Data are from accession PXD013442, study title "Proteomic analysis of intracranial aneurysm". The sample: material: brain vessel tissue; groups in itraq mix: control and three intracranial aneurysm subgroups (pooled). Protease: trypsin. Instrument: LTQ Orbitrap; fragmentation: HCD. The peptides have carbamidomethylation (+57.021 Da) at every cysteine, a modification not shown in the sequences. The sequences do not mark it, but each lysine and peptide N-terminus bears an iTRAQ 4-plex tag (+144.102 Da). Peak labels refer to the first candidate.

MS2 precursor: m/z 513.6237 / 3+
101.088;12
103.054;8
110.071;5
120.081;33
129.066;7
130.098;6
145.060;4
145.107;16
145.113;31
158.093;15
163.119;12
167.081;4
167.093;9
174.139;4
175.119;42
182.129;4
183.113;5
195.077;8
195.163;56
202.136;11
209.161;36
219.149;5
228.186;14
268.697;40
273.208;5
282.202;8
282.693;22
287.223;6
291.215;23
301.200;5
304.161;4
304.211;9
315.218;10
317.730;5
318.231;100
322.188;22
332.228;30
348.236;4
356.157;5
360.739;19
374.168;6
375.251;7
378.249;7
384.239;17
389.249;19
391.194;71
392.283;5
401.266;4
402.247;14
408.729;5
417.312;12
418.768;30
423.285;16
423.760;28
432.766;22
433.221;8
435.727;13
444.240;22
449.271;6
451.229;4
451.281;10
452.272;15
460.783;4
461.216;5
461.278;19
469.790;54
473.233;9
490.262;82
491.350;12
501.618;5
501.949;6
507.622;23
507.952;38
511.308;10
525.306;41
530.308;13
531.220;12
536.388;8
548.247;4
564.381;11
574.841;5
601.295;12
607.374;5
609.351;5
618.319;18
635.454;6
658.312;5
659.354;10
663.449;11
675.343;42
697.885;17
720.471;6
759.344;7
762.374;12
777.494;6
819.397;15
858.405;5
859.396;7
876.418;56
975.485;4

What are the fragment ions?
m/z 175.119: y1
m/z 304.161: y2
m/z 391.194: y3
m/z 490.262: y4
m/z 618.319: y5
m/z 675.343: y6
m/z 762.374: y7
m/z 819.397: y8
m/z 876.418: y9
m/z 975.485: y10
m/z 417.312: b1
m/z 209.161: b1^2+
m/z 564.381: b2
m/z 282.693: b2^2+
m/z 663.449: b3
m/z 332.228: b3^2+
m/z 720.471: b4
m/z 360.739: b4^2+
m/z 777.494: b5
m/z 389.249: b5^2+
m/z 432.766: b6^2+
m/z 461.278: b7^2+
m/z 525.306: b8^2+
m/z 574.841: b9^2+
m/z 158.093: y1-NH3
m/z 374.168: y3-NH3
m/z 473.233: y4-NH3
m/z 601.295: y5-NH3
m/z 658.312: y6-NH3
m/z 858.405: y9-H2O
m/z 859.396: y9-NH3
m/z 423.760: b6-H2O^2+
m/z 452.272: b7-H2O^2+
m/z 609.351: b10-H2O^2+
m/z 536.388: a2
m/z 635.454: a3
m/z 507.622: parent-H2O^3+
m/z 507.952: parent-NH3^3+
m/z 145.060: internal-GS
m/z 120.081: imm. F

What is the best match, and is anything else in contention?
KFVGGSGQVSER
Confidence: 0.99

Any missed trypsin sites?
Missed after K1; count 1.

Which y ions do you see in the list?
y1, y2, y3, y4, y5, y6, y7, y8, y9 and y10.

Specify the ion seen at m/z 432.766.
The ion at m/z 432.766 is b6^2+, corresponding to the first 6 residues (KFVGGS), charge 2+.

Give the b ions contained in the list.
b1, b2, b3, b4, b5, b6, b7, b8 and b9.